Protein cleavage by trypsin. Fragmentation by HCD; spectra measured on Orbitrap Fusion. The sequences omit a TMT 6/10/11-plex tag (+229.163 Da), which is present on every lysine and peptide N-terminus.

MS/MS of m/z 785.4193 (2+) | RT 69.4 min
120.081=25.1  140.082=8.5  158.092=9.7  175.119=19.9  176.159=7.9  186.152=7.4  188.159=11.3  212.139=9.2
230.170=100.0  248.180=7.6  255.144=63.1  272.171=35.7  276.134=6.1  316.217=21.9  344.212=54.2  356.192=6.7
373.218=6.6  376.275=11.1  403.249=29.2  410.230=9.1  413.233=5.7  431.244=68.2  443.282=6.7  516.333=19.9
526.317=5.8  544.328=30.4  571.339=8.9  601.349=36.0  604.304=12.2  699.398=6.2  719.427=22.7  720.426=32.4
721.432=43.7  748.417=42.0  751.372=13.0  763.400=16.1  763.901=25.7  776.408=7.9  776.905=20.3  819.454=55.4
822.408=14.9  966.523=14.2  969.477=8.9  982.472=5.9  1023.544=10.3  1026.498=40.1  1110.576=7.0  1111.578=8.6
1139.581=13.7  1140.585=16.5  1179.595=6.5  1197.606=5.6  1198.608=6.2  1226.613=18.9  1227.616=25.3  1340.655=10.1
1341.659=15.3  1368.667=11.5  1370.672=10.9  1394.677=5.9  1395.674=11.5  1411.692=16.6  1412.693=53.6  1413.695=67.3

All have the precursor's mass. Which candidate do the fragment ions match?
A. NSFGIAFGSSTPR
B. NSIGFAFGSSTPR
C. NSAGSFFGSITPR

NSIGFAFGSSTPR, listed as B. Tally of matched b and y ions: 16 for A, 20 for B and 8 for C.

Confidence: fairly confident
Peak assignments: 120.08 is imm. F | 158.09 is y1-NH3 | 175.12 is y1 | 230.17 is cleaved tag | 255.14 is y2-NH3 | 272.17 is y2 | 276.13 is int GFA | 316.22 is a1 | 344.21 is b1 | 356.19 is y3-NH3 | 373.22 is y3 | 403.25 is a2 | 413.23 is b2-H2O | 431.24 is b2 | 516.33 is a3 | 526.32 is b3-H2O | 544.33 is b3 | 601.35 is b4 | 604.30 is y6 | 720.43 is a5 | 748.42 is b5 | 751.37 is y7 | 776.41 is p-H2O^2 | 776.91 is p-NH3^2 | 819.45 is b6 | 822.41 is y8 | 966.52 is b7 | 969.48 is y9 | 1023.54 is b8 | 1026.50 is y10 | 1110.58 is b9 | 1111.58 is b9+i | 1139.58 is y11 | 1140.59 is y11+i | 1179.60 is b10-H2O | 1197.61 is b10 | 1198.61 is b10+i | 1226.61 is y12 | 1227.62 is y12+i